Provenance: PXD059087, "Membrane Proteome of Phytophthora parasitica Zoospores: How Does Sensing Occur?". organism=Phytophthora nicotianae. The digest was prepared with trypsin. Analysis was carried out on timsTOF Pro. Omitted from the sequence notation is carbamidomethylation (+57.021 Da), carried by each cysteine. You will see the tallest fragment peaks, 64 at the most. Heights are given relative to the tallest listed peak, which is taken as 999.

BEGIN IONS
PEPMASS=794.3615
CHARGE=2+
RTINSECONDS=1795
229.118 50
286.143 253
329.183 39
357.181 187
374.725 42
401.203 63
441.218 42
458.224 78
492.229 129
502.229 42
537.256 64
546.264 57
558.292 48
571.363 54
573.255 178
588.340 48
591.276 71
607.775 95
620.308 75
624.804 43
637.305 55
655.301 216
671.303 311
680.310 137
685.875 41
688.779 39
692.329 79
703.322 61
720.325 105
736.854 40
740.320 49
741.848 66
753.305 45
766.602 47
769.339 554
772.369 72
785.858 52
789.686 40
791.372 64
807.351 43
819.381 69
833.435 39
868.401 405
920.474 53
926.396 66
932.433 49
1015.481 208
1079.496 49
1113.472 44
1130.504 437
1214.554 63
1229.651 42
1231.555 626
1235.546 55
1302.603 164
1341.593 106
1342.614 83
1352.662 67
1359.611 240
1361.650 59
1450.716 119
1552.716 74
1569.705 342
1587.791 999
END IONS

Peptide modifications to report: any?
No.

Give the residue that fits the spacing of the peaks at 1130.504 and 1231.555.
That is a gap of 101.051, so it matches threonine (T) (residue mass 101.048).

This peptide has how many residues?
14 residues in total.

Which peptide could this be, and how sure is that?
1. DLGATDFVNYTDEK (firm, 99%)

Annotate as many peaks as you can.
y10+	1231.555
y6+	769.339
y9+	1130.504
y7+	868.401
y12-H2O++	671.303
b3+	286.143
y12+	1359.611
y5+	655.301
y8+	1015.481
b4+	357.181
b6+	573.255
y11+	1302.603
y12++	680.310
y4+	492.229
y12-H2O+	1341.593
b7+	720.325
y10-NH3++	607.775
a7+	692.329
b5+	458.224
b8+	819.381
parent-NH3++	785.858
b2+	229.118
y9-NH3+	1113.472
y13++	736.854
a4+	329.183

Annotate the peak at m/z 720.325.
The identity of the m/z 720.325 peak is b7+: the first 7 residues (DLGATDF), charge 1+.

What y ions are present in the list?
y4, y5, y6, y7, y8, y9, y10, y11, y12 and y13.

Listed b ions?
b2, b3, b4, b5, b6, b7 and b8.